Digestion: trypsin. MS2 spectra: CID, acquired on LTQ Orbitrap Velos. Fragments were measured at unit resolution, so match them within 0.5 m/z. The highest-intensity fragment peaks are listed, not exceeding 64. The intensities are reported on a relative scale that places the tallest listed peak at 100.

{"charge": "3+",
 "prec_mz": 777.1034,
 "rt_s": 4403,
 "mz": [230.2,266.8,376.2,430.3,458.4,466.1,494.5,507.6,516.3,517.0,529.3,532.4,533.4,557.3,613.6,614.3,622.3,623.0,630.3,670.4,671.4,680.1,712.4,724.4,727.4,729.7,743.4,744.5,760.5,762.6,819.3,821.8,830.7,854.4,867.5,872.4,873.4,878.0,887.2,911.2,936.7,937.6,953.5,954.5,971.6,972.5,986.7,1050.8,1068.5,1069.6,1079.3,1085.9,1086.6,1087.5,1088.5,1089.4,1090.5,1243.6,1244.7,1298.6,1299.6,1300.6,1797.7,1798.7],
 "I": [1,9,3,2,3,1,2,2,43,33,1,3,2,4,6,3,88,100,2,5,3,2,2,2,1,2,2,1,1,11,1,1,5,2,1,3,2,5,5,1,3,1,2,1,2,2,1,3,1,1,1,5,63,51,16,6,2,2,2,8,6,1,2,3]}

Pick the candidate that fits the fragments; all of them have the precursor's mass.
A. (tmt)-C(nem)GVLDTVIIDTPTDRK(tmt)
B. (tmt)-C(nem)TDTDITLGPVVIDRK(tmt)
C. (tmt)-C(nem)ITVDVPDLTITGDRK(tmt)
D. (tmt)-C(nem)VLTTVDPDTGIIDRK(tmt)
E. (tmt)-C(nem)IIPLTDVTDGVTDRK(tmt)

It is D, (tmt)-C(nem)VLTTVDPDTGIIDRK(tmt).

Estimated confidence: almost certain, 99%
Peak identities:
- y9^2, 622.3
- b7, 1086.6
- b7+i, 1087.5
- y7^2, 516.3
- y2^2, 266.8
- b9, 1298.6
- b9+i, 1299.6
- y9-18^2, 613.6
- y14-18^2, 878.0
- y13^2, 830.7
- y14^2, 887.2
- b3, 670.4
- b2, 557.3
- y2, 532.4
- b1, 458.4
- y15^2, 936.7
- y1, 376.2
- b5, 872.4
- y10^2, 680.1
- b6, 971.6
- y9, 1243.6
- y9+i, 1244.7
- y2+i, 533.4
- y4, 760.5